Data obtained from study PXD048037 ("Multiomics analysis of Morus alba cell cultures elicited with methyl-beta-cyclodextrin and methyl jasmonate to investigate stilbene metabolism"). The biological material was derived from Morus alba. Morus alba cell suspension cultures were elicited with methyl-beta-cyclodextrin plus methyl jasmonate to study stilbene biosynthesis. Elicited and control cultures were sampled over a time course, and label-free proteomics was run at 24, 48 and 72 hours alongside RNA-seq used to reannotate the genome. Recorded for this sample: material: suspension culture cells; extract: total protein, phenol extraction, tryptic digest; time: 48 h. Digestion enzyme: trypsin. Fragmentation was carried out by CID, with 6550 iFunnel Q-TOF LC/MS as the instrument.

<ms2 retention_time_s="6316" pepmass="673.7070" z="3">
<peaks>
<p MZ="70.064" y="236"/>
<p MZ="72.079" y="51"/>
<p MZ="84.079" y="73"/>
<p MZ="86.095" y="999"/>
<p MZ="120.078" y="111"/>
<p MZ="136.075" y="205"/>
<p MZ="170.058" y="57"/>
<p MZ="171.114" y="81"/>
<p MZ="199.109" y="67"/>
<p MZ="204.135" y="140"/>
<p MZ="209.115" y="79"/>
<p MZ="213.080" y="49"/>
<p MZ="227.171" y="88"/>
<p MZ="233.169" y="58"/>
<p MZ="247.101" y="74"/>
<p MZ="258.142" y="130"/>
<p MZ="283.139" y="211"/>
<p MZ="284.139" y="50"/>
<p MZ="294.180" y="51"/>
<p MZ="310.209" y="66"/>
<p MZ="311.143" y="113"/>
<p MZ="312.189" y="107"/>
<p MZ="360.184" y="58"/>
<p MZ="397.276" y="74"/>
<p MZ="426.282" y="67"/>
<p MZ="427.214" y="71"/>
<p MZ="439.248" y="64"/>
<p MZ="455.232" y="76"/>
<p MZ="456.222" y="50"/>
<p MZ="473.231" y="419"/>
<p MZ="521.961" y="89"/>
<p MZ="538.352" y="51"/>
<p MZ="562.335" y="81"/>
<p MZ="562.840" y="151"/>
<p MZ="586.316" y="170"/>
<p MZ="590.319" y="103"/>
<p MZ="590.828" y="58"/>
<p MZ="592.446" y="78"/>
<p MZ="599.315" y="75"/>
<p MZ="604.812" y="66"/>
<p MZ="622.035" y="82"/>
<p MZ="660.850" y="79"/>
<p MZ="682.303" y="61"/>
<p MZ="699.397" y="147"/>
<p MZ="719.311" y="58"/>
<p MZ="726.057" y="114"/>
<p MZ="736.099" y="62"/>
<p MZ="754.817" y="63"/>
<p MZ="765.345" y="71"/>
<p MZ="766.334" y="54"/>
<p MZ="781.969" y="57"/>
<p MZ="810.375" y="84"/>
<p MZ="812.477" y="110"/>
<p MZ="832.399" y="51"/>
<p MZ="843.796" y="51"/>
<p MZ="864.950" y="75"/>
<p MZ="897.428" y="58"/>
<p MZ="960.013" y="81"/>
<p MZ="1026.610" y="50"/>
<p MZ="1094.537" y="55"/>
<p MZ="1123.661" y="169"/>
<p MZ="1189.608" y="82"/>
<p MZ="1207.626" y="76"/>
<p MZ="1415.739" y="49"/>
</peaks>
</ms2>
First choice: unassigned
Measured neutral mass: 2018.099 Da